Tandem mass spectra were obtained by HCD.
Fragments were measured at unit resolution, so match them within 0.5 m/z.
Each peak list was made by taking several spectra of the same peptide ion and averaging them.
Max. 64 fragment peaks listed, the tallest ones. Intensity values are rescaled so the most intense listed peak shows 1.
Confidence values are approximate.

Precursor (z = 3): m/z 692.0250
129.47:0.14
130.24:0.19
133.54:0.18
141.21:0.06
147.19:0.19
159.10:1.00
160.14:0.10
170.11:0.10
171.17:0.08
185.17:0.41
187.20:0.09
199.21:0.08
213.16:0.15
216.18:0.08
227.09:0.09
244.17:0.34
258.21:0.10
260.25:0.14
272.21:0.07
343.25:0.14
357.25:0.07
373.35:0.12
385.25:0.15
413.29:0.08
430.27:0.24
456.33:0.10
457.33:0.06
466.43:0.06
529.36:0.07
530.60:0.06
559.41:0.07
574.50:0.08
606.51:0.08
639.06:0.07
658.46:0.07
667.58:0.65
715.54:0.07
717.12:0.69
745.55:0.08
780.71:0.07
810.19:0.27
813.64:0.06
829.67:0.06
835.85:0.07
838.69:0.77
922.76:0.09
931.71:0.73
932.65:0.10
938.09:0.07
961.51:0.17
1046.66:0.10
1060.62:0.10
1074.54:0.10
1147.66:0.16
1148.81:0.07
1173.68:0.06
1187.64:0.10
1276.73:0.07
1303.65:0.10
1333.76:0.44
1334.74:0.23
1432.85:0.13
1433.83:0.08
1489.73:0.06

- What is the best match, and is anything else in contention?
  VLWGWVGETDSERADILK
Est. probability: 99%

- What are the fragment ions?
  * 159.10 = immonium W
* 838.69 = y15(2+)
* 931.71 = y16(2+) or y8
* 717.12 = y13(2+)
* 667.58 = y12(2+)
* 1333.76 = y12
* 185.17 = a2
* 810.19 = y14(2+)
* 1334.74 = y12 iso1
* 147.19 = y1
* 130.24 = y1-NH3
* 1147.66 = y10
* 213.16 = b2
* 260.25 = y2
* 1432.85 = y13
* 373.35 = y3
* 456.33 = b4
* 1046.66 = y9
* 187.20 = y3(2+)
* 922.76 = y16-H2O(2+)
* 574.50 = y10(2+)
* 1433.83 = y13 iso1
* 639.06 = y11(2+)
* 559.41 = y5
* 1148.81 = y10 iso1
* 658.46 = y12-H2O(2+)
* 715.54 = y6
* 1276.73 = y11
* 466.43 = y8(2+)
* 829.67 = y15-H2O(2+)

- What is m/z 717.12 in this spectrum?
  The peak at m/z 717.12 is assigned to y13(2+), which represents the last 13 residues (VGETDSERADILK), charge 2+.

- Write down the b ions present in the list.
  b2 and b4.